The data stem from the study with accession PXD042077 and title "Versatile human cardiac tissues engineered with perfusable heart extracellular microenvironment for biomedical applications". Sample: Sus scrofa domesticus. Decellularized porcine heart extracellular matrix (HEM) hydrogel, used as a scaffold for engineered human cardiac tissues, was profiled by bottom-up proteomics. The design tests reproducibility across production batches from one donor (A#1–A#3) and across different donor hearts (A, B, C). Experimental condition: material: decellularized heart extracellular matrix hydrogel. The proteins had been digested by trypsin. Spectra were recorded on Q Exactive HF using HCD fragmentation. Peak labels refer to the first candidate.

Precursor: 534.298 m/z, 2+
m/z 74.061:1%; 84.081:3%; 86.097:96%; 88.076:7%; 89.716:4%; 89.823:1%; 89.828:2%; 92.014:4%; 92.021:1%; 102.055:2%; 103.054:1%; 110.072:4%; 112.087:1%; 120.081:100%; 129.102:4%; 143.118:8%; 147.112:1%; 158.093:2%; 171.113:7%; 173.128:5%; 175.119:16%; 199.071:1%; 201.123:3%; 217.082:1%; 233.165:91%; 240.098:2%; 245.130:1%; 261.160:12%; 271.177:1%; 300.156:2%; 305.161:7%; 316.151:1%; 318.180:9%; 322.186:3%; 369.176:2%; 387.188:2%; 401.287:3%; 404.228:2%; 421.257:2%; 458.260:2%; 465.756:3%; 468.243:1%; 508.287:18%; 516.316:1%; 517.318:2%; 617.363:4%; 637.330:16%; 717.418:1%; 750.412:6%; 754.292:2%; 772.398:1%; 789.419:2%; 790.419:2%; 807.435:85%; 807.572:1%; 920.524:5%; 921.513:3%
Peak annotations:
175.119 y1 +R
322.186 y2 +F
421.257 y3 +V
508.287 y4 +S
637.330 y5 +E
750.412 y6 +L
807.435 y7 +G
920.524 y8 +I
261.160 b2 +FI
318.180 b3 +G
158.093 y1-NH3
305.161 y2-NH3
789.419 y7-H2O
790.419 y7-NH3
233.165 a2
143.118 internal IG-CO
171.113 internal IG
199.071 internal ES-H2O
217.082 internal ES
300.156 internal GLE
316.151 internal ESV
387.188 internal GLES
86.097 immonium L/I
102.055 immonium E
112.087 immonium R-NH3
120.081 immonium F
Sequence: FIGLESVFR
Chance of being right: 99%
PTMs: none; Elemental formula: C51H78N12O13; Theoretical neutral mass: 1066.5811 Da; Backbone bonds with an ion: 8 of 8; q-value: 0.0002; Observed mass: 1066.581 Da; Order taken from the database: none